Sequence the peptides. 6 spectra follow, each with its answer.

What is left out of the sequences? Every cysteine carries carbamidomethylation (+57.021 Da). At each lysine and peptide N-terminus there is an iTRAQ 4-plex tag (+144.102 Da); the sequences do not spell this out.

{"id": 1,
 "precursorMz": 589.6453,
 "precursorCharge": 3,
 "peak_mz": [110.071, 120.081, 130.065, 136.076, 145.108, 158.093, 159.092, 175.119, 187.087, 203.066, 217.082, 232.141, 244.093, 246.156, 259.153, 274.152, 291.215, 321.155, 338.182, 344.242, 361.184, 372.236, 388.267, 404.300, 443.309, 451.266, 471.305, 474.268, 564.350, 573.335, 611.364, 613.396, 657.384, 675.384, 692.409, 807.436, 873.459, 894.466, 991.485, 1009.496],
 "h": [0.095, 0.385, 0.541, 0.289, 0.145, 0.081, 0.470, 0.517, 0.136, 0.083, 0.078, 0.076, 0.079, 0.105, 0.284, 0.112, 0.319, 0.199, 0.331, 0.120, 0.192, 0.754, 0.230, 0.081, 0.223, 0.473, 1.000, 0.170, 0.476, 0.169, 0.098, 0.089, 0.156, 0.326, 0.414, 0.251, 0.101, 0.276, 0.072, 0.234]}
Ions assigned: 175.119 y1, 338.182 y2, 451.266 y3, 564.350 y4, 692.409 y5, 807.436 y6, 894.466 y7, 1009.496 y8, 259.153 b1, 372.236 b2, 471.305 b3, 657.384 b4, 873.459 b6, 158.093 y1-NH3, 321.155 y2-NH3, 675.384 y5-NH3, 991.485 y8-H2O, 344.242 a2, 443.309 a3, 203.066 int DS, 217.082 int TD, 244.093 int DQ, 136.076 immonium Y, 159.092 immonium W, 145.108 intact tag
Proposed peptide: NLVWTDSDQLLYR
Certainty: 0.99
Backbone bonds with an ion: 12 of 12
Neutral mass: 1765.914 Da

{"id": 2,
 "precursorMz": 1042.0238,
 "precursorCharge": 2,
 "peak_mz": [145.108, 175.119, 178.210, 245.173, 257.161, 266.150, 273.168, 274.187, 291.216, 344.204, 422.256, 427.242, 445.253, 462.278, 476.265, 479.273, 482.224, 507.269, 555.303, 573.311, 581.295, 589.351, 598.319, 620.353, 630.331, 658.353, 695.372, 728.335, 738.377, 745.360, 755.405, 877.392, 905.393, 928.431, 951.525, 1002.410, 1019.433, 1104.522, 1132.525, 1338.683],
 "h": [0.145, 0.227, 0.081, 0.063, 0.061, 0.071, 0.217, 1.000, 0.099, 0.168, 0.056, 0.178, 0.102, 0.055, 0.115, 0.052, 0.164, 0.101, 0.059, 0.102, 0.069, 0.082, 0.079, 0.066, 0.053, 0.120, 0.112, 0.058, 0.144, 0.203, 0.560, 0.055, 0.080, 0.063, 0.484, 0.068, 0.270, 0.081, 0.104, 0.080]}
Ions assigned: 175.119 y1, 274.187 y2, 658.353 y6, 755.405 y7, 951.525 y9, 476.265 y9^2+, 1338.683 y12, 273.168 b1, 344.204 b2, 445.253 b3, 573.311 b4, 630.331 b5, 745.360 b6, 905.393 b7, 1019.433 b8, 1132.525 b9, 257.161 y2-NH3, 738.377 y7-NH3, 427.242 b3-H2O, 555.303 b4-H2O, 728.335 b6-NH3, 1002.410 b8-NH3, 245.173 a1, 877.392 a7, 1104.522 a9, 266.150 int PPA, 482.224 int PPATD, 581.295 int PPATDV, 145.108 intact tag
Proposed peptide: QATQGDCNIPVPPATDVR
Certainty: 0.99
Backbone bonds with an ion: 13 of 17
Neutral mass: 2082.033 Da

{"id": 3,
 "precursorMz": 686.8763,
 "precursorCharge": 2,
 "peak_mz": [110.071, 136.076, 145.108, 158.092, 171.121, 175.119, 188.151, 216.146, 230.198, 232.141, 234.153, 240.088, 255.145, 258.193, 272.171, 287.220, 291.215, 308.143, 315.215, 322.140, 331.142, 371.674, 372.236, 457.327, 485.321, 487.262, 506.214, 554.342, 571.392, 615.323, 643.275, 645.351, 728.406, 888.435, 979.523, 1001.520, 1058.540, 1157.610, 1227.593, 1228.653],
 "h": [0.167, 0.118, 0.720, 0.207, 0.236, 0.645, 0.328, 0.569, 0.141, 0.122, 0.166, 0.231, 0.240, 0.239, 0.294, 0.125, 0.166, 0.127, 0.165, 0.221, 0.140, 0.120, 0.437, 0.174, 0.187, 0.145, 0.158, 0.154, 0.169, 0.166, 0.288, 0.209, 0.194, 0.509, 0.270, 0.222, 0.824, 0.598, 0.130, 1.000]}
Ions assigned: 175.119 y1, 272.171 y2, 487.262 y4, 615.323 y5, 728.406 y6, 888.435 y7, 1001.520 y8, 1058.540 y9, 1157.610 y10, 216.146 b1, 315.215 b2, 372.236 b3, 485.321 b4, 645.351 b5, 158.092 y1-NH3, 255.145 y2-NH3, 188.151 a1, 287.220 a2, 457.327 a4, 331.142 int GLC, 145.108 intact tag
Proposed peptide: AVGLCIQSQPR
Certainty: 0.99
Backbone bonds with an ion: 9 of 10
Neutral mass: 1371.738 Da

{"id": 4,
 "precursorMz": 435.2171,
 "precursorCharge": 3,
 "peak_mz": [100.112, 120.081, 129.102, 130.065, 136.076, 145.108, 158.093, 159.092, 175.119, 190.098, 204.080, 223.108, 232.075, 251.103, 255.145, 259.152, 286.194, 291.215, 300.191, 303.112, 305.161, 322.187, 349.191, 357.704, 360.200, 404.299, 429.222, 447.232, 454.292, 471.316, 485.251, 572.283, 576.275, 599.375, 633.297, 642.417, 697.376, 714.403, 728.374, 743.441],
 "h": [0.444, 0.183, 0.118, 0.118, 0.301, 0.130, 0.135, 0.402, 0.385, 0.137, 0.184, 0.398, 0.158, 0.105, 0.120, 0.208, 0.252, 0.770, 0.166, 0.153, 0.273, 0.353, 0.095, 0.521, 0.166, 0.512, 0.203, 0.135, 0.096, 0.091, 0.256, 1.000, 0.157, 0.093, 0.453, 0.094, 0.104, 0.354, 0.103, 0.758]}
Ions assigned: 175.119 y1, 322.187 y2, 485.251 y3, 572.283 y4, 728.374 y6, 259.152 b1, 360.200 b2, 447.232 b3, 576.275 b4, 633.297 b5, 158.093 y1-NH3, 305.161 y2-NH3, 223.108 int SY-CO, 251.103 int SY, 120.081 immonium F, 136.076 immonium Y, 145.108 intact tag
Proposed peptide: NTSEGVSYFR
Certainty: 0.99
Backbone bonds with an ion: 9 of 9
Neutral mass: 1302.629 Da

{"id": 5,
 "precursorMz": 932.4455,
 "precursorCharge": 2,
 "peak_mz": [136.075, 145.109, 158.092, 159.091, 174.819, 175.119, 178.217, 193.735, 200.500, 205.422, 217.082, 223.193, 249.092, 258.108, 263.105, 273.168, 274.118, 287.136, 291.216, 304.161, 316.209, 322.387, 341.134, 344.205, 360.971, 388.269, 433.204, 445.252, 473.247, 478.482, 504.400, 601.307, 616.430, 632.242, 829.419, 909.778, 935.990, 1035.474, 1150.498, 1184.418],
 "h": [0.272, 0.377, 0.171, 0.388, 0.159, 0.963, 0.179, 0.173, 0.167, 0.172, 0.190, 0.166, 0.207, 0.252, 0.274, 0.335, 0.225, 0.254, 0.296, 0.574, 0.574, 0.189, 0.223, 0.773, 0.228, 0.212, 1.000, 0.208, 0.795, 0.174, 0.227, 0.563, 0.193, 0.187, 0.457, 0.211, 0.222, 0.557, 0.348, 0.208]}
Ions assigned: 175.119 y1, 304.161 y2, 433.204 y3, 1035.474 y8, 1150.498 y9, 273.168 b2, 344.205 b3, 473.247 b4, 601.307 b5, 829.419 b7, 158.092 y1-NH3, 287.136 y2-NH3, 316.209 a3, 445.252 a4, 217.082 int TD, 258.108 int EQ, 274.118 int SW, 159.091 immonium W, 145.109 intact tag
Proposed peptide: AGAEQLDSWLTDEER
Certainty: 0.99
Backbone bonds with an ion: 9 of 14
Neutral mass: 1862.876 Da

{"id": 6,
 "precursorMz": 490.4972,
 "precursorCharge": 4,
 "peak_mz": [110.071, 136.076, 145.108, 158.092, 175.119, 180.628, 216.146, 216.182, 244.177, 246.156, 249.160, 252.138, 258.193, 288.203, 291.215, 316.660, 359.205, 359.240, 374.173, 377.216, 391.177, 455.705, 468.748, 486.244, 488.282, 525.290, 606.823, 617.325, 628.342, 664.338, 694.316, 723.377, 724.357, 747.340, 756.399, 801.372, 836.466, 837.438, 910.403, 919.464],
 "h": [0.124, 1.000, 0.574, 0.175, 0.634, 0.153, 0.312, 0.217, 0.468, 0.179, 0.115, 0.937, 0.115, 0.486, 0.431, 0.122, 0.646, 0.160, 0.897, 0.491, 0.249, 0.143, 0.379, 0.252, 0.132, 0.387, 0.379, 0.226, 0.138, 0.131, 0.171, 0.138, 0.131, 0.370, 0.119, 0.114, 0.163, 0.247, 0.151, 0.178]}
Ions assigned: 175.119 y1, 246.156 y2, 359.240 y3, 488.282 y4, 617.325 y5, 468.748 y7^2+, 525.290 y8^2+, 606.823 y9^2+, 664.338 y10^2+, 486.244 y11^3+, 252.138 b3^2+, 316.660 b4^2+, 747.340 b5, 374.173 b5^2+, 910.403 b6, 455.705 b6^2+, 158.092 y1-NH3, 756.399 y6-NH3, 919.464 y7-NH3, 136.076 immonium Y, 145.108 intact tag
Proposed peptide: RSDEDYLYREELAR
Certainty: 0.99
Backbone bonds with an ion: 10 of 13
Neutral mass: 1957.960 Da

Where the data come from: Sample origin: Mus musculus. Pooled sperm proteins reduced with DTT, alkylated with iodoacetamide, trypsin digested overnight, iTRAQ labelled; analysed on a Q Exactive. Cleavage enzyme: trypsin. Acquisition was done on Q Exactive.